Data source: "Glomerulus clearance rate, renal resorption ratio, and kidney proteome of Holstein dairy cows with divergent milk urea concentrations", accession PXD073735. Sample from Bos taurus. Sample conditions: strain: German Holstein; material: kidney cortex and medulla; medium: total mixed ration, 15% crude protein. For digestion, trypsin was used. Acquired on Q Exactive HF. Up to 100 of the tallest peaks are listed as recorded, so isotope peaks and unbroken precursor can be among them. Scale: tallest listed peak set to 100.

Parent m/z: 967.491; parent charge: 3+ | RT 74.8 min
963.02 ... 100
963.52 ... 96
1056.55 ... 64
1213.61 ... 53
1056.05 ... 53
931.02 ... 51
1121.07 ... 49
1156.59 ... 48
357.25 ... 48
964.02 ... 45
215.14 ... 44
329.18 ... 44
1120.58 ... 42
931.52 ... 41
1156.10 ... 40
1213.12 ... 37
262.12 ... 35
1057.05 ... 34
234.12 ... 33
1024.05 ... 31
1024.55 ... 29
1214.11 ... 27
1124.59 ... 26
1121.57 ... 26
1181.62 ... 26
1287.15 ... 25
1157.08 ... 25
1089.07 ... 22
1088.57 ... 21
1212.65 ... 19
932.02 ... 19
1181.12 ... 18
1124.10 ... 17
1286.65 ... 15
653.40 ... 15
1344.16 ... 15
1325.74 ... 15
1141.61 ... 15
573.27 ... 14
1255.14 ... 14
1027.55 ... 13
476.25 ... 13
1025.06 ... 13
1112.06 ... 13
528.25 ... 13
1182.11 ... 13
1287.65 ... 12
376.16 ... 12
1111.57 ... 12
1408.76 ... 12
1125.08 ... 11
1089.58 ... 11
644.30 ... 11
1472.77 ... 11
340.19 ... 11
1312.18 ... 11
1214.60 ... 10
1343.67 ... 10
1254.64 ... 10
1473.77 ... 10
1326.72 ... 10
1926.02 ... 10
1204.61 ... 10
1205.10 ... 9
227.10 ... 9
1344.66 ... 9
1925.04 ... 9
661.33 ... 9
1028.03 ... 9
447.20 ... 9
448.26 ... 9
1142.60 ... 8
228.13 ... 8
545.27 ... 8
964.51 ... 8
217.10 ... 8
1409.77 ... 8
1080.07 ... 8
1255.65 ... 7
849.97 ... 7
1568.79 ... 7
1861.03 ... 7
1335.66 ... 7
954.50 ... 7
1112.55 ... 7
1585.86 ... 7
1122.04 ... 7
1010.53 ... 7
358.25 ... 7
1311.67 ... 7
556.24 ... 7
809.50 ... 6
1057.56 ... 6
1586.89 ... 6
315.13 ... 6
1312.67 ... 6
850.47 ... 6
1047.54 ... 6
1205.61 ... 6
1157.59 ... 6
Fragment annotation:
* 357.25 = y_3
* 653.40 = y_6
* 809.50 = y_7
* 1141.61 = y_9
* 1212.65 = y_10
* 1325.74 = y_11
* 1472.77 = y_12
* 1585.86 = y_13
* 849.97 = y_14++
* 1925.04 = y_16
* 963.02 = y_16++
* 1056.05 = y_18++
* 1120.58 = y_19++
* 1156.10 = y_20++
* 1213.12 = y_21++
* 1286.65 = y_22++
* 1343.67 = y_23++
* 215.14 = b_2
* 329.18 = b_3
* 476.25 = b_4
* 661.33 = b_6
* 1124.59 = y_9-NH3
* 1408.76 = y_12-CH4SO
* 1861.03 = y_16-CH4SO
* 931.02 = y_16-CH4SO++
* 954.50 = y_16-NH3++
* 1024.05 = y_18-CH4SO++
* 1047.54 = y_18-NH3++
* 1088.57 = y_19-CH4SO++
* 1111.57 = y_19-H2O++
* 1124.10 = y_20-CH4SO++
* 1311.67 = y_23-CH4SO++
* 573.27 = b_5-NH3
* 644.30 = b_6-NH3
* 448.26 = a_4
* 227.10 = int EP
* 228.13 = int LN
* 234.12 = int NF-CO
* 262.12 = int NF
* 315.13 = int NAE
* 340.19 = int PEL
* 376.16 = int NFN
* 447.20 = int NFNA
* 358.25 = y_3 13C
* 850.47 = y_14++ 13C
* 931.52 = y_16-CH4SO++ 13C
* 932.02 = y_16-CH4SO++ 13C2
* 963.52 = y_16++ 13C
* 964.02 = y_16++ 13C2
* 964.51 = y_16++ 13C3
* 1024.55 = y_18-CH4SO++ 13C
* 1025.06 = y_18-CH4SO++ 13C2
* 1056.55 = y_18++ 13C
* 1057.05 = y_18++ 13C2
* 1057.56 = y_18++ 13C3
* 1089.07 = y_19-CH4SO++ 13C
* 1089.58 = y_19-CH4SO++ 13C2
* 1112.06 = y_19-H2O++ 13C
* 1121.07 = y_19++ 13C
* 1121.57 = y_19++ 13C2
* 1142.60 = y_9 13C
* 1156.59 = y_20++ 13C
* 1157.08 = y_20++ 13C2
* 1157.59 = y_20++ 13C3
* 1213.61 = y_21++ 13C
* 1214.11 = y_21++ 13C2
* 1214.60 = y_21++ 13C3
* 1287.15 = y_22++ 13C
* 1287.65 = y_22++ 13C2
* 1312.18 = y_23-CH4SO++ 13C
* 1312.67 = y_23-CH4SO++ 13C2
* 1344.16 = y_23++ 13C
* 1344.66 = y_23++ 13C2
* 1409.77 = y_12-CH4SO 13C
* 1473.77 = y_12 13C
Suggested sequence: TLNFNAEGEPELLM[Oxidation]LANW[Dioxidation]RPAQPLK
Posterior probability: 0.90
Molecular formula: C129H202N34O40S
Calculated monoisotopic mass: 2899.4538 Da
Matched intensity: 87%
From protein: Carbonic anhydrase 2 (CA2, P00921)
Taxon: Bos taurus